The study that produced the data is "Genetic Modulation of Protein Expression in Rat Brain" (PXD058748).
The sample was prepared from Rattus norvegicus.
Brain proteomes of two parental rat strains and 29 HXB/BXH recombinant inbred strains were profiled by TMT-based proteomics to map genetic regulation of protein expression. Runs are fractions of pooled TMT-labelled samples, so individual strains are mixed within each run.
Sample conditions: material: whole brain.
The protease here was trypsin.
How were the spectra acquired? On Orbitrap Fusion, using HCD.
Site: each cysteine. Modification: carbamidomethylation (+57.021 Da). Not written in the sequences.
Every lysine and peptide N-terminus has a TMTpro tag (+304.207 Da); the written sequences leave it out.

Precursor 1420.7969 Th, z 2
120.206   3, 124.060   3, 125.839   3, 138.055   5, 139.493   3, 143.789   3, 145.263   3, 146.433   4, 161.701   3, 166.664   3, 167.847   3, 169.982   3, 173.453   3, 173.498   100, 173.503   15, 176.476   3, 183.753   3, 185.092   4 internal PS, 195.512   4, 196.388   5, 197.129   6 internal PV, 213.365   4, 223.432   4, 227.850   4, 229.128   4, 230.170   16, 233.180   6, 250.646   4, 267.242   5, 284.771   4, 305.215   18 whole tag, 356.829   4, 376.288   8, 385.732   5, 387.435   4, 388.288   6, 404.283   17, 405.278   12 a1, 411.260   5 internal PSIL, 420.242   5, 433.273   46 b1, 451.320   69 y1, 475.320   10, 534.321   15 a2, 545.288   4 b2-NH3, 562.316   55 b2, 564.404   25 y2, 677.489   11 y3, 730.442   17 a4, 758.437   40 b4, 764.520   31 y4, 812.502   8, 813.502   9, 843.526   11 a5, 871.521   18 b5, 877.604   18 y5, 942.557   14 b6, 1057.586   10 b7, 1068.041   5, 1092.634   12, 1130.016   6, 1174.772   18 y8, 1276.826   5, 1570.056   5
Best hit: QEPVIADSYNGSTPSILSLIK [0.99]
Precursor mass error: -1.3 ppm
Bonds covered: 12 of 20
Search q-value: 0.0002
Protein match: DmX-like protein 1 (Dmxl1, A0A8I5ZU67)
Position in protein: 1246-1266
Organism: Rattus norvegicus
Measured neutral mass: 2839.579 Da
Order not fixed by the main ion series: P3-V4, S8-T13, P14-I16